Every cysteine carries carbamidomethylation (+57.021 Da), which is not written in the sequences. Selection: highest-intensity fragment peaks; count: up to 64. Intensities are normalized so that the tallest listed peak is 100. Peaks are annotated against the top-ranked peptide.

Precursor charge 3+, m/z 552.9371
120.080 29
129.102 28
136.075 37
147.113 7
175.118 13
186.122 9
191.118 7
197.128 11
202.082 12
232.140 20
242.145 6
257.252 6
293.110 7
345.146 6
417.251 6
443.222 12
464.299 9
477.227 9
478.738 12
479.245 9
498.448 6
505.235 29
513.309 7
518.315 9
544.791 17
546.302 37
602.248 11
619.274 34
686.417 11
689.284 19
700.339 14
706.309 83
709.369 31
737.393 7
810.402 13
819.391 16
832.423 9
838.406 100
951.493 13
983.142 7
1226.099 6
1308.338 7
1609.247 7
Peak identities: 175.118 is y(1) +R, 505.235 is y(4) +SNE, 619.274 is y(5) +N, 706.309 is y(6) +S, 819.391 is y(7) +L, 546.302 is b(4), 709.369 is b(5) +Y, 838.406 is b(6) +E, 951.493 is b(7) +L, 602.248 is y(5)-NH3, 689.284 is y(6)-NH3, 345.146 is y(6)-NH3²⁺, 202.082 is int. SN, 293.110 is int. EY, 120.080 is immonium F, 136.075 is immonium Y
Ranking: {"IRFEYELSNSNER": "99%"}
PTMs: none
Formula: C71H109N21O25
Precursor error: -0.5 ppm
Explained intensity: 64%
Protein: Mitogen-activated protein kinase kinase kinase nsy-1 (nsy-1, Q21029)
Protein positions: 655-667
Taxon: Caenorhabditis elegans
Order taken from the database: I1-E4, S10-E12

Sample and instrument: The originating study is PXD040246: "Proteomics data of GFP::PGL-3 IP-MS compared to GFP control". The sample was taken from Caenorhabditis elegans. Experimental condition: material: embryos; treatment: heat stress (26 °C); extract: GFP-Trap immunoprecipitation. Cleaved with trypsin. Fragmentation was carried out by HCD, with Orbitrap Exploris 480 as the instrument.